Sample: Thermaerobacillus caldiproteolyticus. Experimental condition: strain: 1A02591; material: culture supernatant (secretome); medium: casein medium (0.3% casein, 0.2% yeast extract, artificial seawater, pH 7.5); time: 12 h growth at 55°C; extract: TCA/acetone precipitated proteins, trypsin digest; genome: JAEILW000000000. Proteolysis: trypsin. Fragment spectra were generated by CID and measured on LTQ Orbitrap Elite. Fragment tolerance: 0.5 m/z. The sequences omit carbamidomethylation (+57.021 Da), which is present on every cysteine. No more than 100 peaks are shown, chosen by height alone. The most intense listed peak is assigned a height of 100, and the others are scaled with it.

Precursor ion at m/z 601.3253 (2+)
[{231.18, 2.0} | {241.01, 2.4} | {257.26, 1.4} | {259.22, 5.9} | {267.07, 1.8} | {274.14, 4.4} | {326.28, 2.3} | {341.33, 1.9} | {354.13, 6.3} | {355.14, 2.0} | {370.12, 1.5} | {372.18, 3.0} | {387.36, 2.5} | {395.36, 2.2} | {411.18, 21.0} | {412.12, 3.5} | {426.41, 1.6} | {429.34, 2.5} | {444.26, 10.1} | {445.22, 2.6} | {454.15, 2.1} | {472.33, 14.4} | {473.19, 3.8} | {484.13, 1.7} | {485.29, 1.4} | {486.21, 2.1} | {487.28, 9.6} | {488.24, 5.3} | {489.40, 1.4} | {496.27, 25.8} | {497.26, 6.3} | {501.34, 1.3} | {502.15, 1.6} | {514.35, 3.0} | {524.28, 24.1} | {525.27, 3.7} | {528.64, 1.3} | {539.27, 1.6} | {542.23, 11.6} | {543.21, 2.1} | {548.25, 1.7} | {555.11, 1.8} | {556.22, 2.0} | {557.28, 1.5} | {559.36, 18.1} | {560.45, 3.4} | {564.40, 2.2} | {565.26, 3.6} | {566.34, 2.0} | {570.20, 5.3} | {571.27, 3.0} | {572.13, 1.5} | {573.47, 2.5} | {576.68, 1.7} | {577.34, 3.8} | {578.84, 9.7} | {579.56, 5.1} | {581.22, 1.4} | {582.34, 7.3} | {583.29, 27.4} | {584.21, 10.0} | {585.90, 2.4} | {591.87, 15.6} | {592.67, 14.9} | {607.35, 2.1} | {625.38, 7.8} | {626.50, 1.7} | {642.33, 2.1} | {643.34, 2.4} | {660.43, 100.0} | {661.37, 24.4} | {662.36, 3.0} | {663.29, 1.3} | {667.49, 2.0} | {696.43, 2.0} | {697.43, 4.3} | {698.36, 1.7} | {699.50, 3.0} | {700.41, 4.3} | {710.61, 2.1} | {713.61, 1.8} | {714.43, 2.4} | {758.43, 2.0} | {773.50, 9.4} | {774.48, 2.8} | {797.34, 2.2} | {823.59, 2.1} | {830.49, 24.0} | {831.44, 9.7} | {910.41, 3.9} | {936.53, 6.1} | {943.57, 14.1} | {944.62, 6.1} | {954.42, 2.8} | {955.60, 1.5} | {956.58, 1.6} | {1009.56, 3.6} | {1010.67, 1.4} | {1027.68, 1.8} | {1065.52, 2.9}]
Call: EELGITDGLVR, 99%
Precursor error: +0.9 ppm; Organism: Thermaerobacillus caldiproteolyticus; Observed mass: 1200.636 Da
Fragment matches: {"274.14": "y2", "444.26": "y4", "559.36": "y5", "660.43": "y6", "773.50": "y7", "830.49": "y8", "943.57": "y9", "472.33": "y9++", "259.22": "b2", "372.18": "b3", "429.34": "b4", "542.23": "b5", "758.43": "b7", "642.33": "y6-H2O", "241.01": "b2-H2O", "354.13": "b3-H2O", "411.18": "b4-H2O", "524.28": "b5-H2O", "625.38": "b6-H2O", "797.34": "b8-H2O", "910.41": "b9-H2O", "1009.56": "b10-H2O", "514.35": "a5", "355.14": "b3-H2O isotope", "412.12": "b4-H2O isotope", "445.22": "y4 isotope", "525.27": "b5-H2O isotope", "543.21": "b5 isotope", "560.45": "y5 isotope", "626.50": "b6-H2O isotope", "661.37": "y6 isotope", "774.48": "y7 isotope", "831.44": "y8 isotope", "944.62": "y9 isotope", "1010.67": "b10-H2O isotope"}